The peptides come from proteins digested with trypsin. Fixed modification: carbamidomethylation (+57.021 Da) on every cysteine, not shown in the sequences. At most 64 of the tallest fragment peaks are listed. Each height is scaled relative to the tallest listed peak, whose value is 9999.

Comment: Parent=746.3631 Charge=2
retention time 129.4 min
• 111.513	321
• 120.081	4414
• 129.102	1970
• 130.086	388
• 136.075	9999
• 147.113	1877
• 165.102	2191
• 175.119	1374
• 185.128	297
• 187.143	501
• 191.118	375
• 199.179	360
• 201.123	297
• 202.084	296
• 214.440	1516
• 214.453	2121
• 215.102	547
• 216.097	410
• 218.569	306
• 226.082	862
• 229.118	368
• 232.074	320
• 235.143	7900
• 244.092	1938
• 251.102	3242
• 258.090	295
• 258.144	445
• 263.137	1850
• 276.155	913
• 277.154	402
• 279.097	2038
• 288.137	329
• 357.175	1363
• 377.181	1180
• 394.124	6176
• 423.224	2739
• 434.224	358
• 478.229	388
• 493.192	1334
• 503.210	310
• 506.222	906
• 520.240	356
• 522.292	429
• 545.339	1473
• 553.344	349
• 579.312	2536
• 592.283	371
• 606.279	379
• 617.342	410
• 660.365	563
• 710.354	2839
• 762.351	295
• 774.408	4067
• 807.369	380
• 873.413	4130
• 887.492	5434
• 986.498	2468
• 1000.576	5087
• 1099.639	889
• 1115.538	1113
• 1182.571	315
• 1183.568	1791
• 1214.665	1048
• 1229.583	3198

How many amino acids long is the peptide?
12 residues long.

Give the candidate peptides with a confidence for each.
YVNELYMGVFEK (0.99)

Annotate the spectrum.
y1 147.113, y2 276.155, y3 423.224, y4 522.292, y5 579.312, y6 710.354, y7 873.413, y8 986.498, y9 1115.538, y10 1229.583, b2 263.137, b3 377.181, b4 506.222, y1-H2O 129.102, y1-NH3 130.086, y2-H2O 258.144, a2 235.143, a4 478.229, internal NE-CO 216.097, internal NE-H2O 226.082, internal NE 244.092, internal LY 277.154, internal MGV 288.137, internal NEL 357.175, internal NELY 520.240, F immonium 120.081, Y immonium 136.075